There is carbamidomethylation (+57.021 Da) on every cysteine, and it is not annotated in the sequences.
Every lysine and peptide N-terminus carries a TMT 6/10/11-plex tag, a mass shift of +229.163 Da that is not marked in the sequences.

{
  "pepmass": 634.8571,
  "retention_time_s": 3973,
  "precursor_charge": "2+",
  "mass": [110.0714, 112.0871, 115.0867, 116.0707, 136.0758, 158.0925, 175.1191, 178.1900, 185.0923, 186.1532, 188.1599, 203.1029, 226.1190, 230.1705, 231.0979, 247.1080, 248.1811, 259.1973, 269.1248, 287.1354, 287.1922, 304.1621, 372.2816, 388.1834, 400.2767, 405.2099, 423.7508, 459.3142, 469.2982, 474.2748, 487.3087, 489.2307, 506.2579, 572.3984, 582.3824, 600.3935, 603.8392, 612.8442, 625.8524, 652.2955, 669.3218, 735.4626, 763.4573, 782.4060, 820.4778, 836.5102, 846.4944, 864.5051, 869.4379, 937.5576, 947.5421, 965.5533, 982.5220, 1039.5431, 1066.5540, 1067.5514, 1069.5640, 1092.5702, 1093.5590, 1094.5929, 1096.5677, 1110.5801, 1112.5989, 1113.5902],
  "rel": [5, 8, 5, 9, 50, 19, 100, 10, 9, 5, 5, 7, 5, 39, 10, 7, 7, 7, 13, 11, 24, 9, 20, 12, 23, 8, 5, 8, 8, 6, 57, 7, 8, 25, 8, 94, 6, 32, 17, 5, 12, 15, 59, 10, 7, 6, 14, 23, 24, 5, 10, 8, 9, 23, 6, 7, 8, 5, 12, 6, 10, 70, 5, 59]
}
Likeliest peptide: GLSLYTTER - confident, 99%
Modifications: only the fixed ones
Precursor error: +1.7 ppm
Intensity explained: 71%
Bond coverage: 8 of 8
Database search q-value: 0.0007
Observed mass: 1267.700 Da
Peptide ends: one end was not made by the enzyme
Residues the ladder does not order: none
Peak identities: 175.1191: y1, 304.1621: y2, 405.2099: y3, 506.2579: y4, 669.3218: y5, 782.4060: y6, 869.4379: y7, 982.5220: y8, 287.1922: b1, 400.2767: b2, 487.3087: b3, 600.3935: b4, 763.4573: b5, 864.5051: b6, 965.5533: b7, 1094.5929: b8, 158.0925: y1-NH3, 287.1354: y2-NH3, 388.1834: y3-NH3, 489.2307: y4-NH3, 652.2955: y5-NH3, 469.2982: b3-H2O, 582.3824: b4-H2O, 846.4944: b6-H2O, 947.5421: b7-H2O, 259.1973: a1, 372.2816: a2, 459.3142: a3, 572.3984: a4, 735.4626: a5, 836.5102: a6, 937.5576: a7, 625.8524: parent-H2O++, 185.0923: TT-H2O internal, 203.1029: TT internal, 231.0979: TE internal, 112.0871: immonium R-NH3, 136.0758: immonium Y, 230.1705: cleaved tag

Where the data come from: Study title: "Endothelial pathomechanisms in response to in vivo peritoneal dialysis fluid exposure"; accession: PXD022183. Organism of origin: Homo sapiens. The digest was prepared with trypsin. How were the spectra acquired? On Q Exactive, using HCD.